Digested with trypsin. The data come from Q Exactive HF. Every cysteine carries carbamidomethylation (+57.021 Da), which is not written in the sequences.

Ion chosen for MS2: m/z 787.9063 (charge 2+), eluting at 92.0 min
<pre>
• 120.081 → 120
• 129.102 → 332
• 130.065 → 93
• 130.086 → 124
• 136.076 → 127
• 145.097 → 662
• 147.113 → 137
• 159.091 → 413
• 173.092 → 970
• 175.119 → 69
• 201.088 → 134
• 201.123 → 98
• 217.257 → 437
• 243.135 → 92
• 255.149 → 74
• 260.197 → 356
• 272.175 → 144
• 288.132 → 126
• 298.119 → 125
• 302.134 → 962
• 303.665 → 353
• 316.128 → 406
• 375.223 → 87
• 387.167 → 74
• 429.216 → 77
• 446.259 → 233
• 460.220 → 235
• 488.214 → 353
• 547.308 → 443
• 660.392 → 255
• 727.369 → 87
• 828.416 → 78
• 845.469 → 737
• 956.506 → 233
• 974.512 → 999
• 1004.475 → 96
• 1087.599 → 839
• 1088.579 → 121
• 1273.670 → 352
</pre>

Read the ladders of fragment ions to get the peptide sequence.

The precursor is at m/z 787.9063, its charge is 2+, and its neutral mass is 1573.798 Da.

y ladder as read from the C-terminus, with water plus a proton (19.018) as the base:
y1 147.113: +128.095 = K
y2 260.197: +113.084 = L/I
y3 375.223: +115.026 = D
y4 446.259: +71.036 = A
y5 547.308: +101.049 = T
y6 660.392: +113.084 = L/I
y8 845.469: +185.077 = possibly A + N, or G + Q (order not shown)
y9 974.512: +129.043 = E
y10 1087.599: +113.087 = L/I
y11 1273.670: +186.071 = W
The whole peptide (MH+) lies 301.14 above the last y ion, matching residues left unassigned

b ladder, starting at 1.007 for a proton, read from the N-terminus:
b2 173.092: +172.085 = possibly A + T (order not shown)
b3 302.134: +129.042 = E
b4 488.214: +186.080 = W

Reading, N- to C-terminus: [172.085]EWLE[185.077]LTADLK (unresolved stretches are given as masses). Each L may be isoleucine.

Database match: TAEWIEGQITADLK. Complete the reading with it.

172.085: TA, 172.085 by calculation
185.077: GQ, 185.080 by calculation
Total: 1573.799 Da calculated, 1573.798 Da from the precursor.

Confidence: 0.99
Peak assignments: 129.102 [y1-H2O]; 130.086 [y1-NH3]; 145.097 [a2]; 147.113 [y1]; 159.091 [imm. W]; 173.092 [b2]; 201.088 [internal AE]; 243.135 [internal IE]; 260.197 [y2]; 288.132 [internal EW-CO]; 298.119 [internal EW-H2O]; 302.134 [b3]; 316.128 [internal EW]; 375.223 [y3]; 387.167 [internal AEW]; 429.216 [internal EWI]; 446.259 [y4]; 460.220 [a4]; 488.214 [b4]; 547.308 [y5]; 660.392 [y6]; 845.469 [y8]; 956.506 [y9-H2O]; 974.512 [y9]; 1087.599 [y10]; 1273.670 [y11]